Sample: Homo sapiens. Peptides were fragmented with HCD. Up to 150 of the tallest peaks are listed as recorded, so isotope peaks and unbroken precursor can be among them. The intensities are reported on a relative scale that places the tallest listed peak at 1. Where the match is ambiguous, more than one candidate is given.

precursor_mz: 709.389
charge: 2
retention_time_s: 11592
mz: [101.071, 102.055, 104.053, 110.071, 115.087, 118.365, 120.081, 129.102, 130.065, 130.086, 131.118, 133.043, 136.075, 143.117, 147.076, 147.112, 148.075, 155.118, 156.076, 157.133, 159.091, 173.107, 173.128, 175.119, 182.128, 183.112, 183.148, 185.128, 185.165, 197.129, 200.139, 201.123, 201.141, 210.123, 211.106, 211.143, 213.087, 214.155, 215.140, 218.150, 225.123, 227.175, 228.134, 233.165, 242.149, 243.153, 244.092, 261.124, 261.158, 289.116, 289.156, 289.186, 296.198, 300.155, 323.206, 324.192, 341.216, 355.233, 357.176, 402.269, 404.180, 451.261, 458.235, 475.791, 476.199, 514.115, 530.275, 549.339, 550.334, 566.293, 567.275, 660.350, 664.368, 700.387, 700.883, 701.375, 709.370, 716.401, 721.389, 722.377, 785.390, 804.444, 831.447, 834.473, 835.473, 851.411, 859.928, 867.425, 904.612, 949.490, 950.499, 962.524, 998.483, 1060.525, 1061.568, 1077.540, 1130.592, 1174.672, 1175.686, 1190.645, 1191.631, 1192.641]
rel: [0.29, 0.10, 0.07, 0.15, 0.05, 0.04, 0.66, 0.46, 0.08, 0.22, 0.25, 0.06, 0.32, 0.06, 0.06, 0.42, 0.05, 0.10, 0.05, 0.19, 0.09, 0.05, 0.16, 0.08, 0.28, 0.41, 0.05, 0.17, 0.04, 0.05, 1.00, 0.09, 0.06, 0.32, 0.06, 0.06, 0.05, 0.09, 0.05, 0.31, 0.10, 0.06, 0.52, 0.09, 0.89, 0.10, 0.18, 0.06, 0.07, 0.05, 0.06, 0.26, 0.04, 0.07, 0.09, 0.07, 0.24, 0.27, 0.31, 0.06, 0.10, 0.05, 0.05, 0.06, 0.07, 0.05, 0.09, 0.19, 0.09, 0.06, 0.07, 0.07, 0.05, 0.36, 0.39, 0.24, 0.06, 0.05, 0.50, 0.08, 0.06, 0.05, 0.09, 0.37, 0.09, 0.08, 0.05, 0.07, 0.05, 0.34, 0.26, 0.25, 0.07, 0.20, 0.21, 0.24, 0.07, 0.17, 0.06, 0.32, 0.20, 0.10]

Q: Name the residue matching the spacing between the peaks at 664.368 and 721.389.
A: Delta = 57.021; match: glycine (G) (residue mass 57.021).

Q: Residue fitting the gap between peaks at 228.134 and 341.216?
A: The residue matching the gap of 113.082 is leucine or isoleucine (L/I), residue mass 113.084.

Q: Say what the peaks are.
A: {"101.071": "a1", "120.081": "imm. F", "129.102": "y1-H2O", "130.086": "y1-NH3", "147.112": "y1", "157.133": "int. LA-CO", "185.128": "int. LA", "200.139": "a2", "201.123": "y2-NH3", "201.141": "a2+i", "210.123": "b2-H2O", "211.106": "b2-NH3", "214.155": "int. LQ-CO", "218.150": "y2", "228.134": "b2", "233.165": "int. FL-CO", "242.149": "int. LQ", "243.153": "int. LQ+i", "244.092": "int. QD", "261.158": "int. FL", "289.186": "y3", "323.206": "b3-H2O", "324.192": "b3-NH3", "341.216": "b3", "357.176": "int. LQD", "402.269": "y4", "451.261": "b4-H2O", "530.275": "y10-H2O²⁺", "549.339": "y5", "566.293": "b5-H2O", "567.275": "b5-NH3", "664.368": "y6", "700.387": "prec-H2O²⁺", "700.883": "prec-NH3²⁺", "721.389": "y7", "834.473": "y8", "835.473": "y8+i", "851.411": "b8-H2O", "949.490": "y9", "950.499": "y9+i", "998.483": "b9-H2O", "1060.525": "y10-NH3", "1077.540": "y10", "1190.645": "y11"}

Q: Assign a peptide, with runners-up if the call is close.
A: QVLQDLGDFLAAK
Match confidence: confident, 99%

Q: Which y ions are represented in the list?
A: y1, y2, y3, y4, y5, y6, y7, y8, y9, y10 and y11.